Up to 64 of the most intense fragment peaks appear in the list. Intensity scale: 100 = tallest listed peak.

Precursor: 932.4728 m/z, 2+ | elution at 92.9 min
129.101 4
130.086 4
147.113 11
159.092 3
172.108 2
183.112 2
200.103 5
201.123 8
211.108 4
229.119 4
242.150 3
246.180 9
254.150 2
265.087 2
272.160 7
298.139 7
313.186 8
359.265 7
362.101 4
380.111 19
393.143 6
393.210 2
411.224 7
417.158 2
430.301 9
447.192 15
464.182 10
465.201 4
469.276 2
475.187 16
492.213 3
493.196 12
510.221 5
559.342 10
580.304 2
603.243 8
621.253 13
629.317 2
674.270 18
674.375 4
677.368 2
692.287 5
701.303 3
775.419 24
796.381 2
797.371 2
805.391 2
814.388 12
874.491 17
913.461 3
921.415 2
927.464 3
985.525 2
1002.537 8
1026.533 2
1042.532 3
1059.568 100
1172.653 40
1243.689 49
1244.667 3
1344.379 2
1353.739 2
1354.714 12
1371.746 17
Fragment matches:
y1 +K: 147.113
y2 +V: 246.180
y3 +L: 359.265
y4 +A: 430.301
y5 +E: 559.342
y6 +D: 674.375
y7 +T: 775.419
y8 +V: 874.491
y9 +Q: 1002.537
y10 +G: 1059.568
y11 +L: 1172.653
y12 +A: 1243.689
y13 +Q: 1371.746
b2 +EV: 229.119
b3 +C[+47.9847]: 380.111
b4 +L: 493.196
b5 +Q: 621.253
b6 +A: 692.287
y1-H2O: 129.101
y1-NH3: 130.086
y9-NH3: 985.525
y10-NH3: 1042.532
y13-H2O: 1353.739
y13-NH3: 1354.714
y13-H2O²⁺: 677.368
b2-H2O: 211.108
b3-H2O: 362.101
b4-H2O: 475.187
b5-H2O: 603.243
b6-H2O: 674.270
a2: 201.123
a4: 465.201
internal QA-CO: 172.108
internal QA: 200.103
internal LQ: 242.150
internal C[+47.9847]L: 265.087
internal LQA: 313.186
internal C[+47.9847]LQ: 393.143
internal TDEA: 417.158
internal C[+47.9847]LQA: 464.182
internal VC[+47.9847]LQ: 492.213
Peptide matches: {"EVC[+47.9847]LQALGQVTDEALVK": "highly likely, 90%"}
Monoisotopic mass: 1862.9295 Da | Precursor mass error: +0.8 ppm | Matched intensity: 84% | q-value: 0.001 | Protein: Leukotriene A-4 hydrolase homolog (SMACR_09169, A0A8S9A0X3) | Taxon: Sordaria macrospora

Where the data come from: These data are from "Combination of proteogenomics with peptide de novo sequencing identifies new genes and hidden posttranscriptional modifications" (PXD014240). The sample comes from Sordaria macrospora. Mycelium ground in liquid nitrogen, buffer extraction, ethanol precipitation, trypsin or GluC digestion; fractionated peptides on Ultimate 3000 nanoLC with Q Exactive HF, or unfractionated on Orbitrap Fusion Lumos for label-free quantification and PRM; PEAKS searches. Sample details: strain: R19027 (wild type); genotype: wild type; genome: PRJNA391581; material: mycelium; time: 7 days; medium: BMM liquid medium; method: trypsin digestion, pH 8. Digest: trypsin.